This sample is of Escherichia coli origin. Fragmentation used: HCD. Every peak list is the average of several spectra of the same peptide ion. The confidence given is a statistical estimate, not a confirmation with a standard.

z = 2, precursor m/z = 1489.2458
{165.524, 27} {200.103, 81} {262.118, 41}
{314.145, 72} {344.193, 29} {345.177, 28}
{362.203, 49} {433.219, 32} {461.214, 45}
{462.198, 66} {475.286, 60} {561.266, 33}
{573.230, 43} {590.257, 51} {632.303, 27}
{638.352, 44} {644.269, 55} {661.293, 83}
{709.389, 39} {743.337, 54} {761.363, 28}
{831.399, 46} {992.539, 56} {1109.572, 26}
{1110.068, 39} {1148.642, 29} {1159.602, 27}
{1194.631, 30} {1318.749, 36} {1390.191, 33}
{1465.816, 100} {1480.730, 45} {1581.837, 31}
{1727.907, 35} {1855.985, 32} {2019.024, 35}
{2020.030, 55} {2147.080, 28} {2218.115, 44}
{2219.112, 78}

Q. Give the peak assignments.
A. 362.203 = y_3+ +QSK; 475.286 = y_4+ +L; 638.352 = y_5+ +Y; 709.389 = y_6+ +A; 992.539 = y_9+ +PSV; 1148.642 = y_10+ +R; 1318.749 = y_12+ +GL; 1465.816 = y_13+ +F; 1727.907 = y_15+ +FD; 2019.024 = y_17+ +YQ; 2147.080 = y_18+ +Q; 2218.115 = y_19+ +A; 1109.572 = y_19++; 200.103 = b_2+ +AQ; 314.145 = b_3+ +N; 461.214 = b_4+ +F; 590.257 = b_5+ +E; 661.293 = b_6+ +A; 831.399 = b_8+ +VA; 344.193 = y_3-H2O+; 345.177 = y_3-NH3+; 573.230 = b_5-NH3+; 644.269 = b_6-NH3+; 743.337 = b_7-NH3+; 433.219 = a_4+; 1480.730 = prec-NH3++; 262.118 = internal NF; 462.198 = internal NFEA; 1110.068 = y_19++ isotope; 2020.030 = y_17+ isotope; 2219.112 = y_19+ isotope

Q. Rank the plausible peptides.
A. AQNFEAVAQYQFDFGLRPSVAYLQSK (near certain, 99%)

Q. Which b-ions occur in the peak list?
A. b2, b3, b4, b5, b6 and b8.

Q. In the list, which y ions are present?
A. y3, y4, y5, y6, y9, y10, y12, y13, y15, y17, y18 and y19.

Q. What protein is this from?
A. Putative outer membrane porin protein NmpC (nmpC, P21420), residues 276 to 301.

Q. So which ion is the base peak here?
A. The identity of the m/z 1465.816 peak is y_13+: the last 13 residues (FGLRPSVAYLQSK), charge 1+.